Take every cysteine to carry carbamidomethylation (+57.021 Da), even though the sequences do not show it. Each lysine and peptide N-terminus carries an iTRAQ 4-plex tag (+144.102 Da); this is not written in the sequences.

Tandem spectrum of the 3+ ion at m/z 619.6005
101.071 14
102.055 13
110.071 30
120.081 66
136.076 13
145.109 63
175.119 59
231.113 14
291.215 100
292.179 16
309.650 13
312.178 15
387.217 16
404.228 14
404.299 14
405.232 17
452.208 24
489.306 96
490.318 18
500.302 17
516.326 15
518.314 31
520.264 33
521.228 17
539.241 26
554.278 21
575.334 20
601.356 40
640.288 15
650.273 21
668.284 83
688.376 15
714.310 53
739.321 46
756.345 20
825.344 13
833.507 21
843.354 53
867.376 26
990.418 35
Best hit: FCSEAQFECQNHR
Match probability: 0.99
Other contenders: none close
Chemical formula: C74[13C]3H113N24[15N]O25S2
Theoretical neutral mass: 1855.7852 Da
Taxon: Mus musculus
Marked peaks:
101.071: immonium Q
102.055: immonium E
110.071: immonium H
120.081: immonium F
145.109: tag ion
175.119: y1
292.179: b1
312.178: y2
452.208: b2
521.228: b3-H2O
539.241: b3
554.278: y4
640.288: a4
650.273: b4-H2O
668.284: b4
714.310: y5
739.321: b5
825.344: y6-H2O
843.354: y6
867.376: b6
990.418: y7

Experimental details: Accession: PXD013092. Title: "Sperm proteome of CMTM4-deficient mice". Source species: Mus musculus. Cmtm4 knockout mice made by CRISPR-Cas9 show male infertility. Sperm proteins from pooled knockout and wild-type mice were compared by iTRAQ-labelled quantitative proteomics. Sample details: material: sperm; itraq mix: Cmtm4 knockout and wild type. Digested with trypsin. Which instrument? Q Exactive.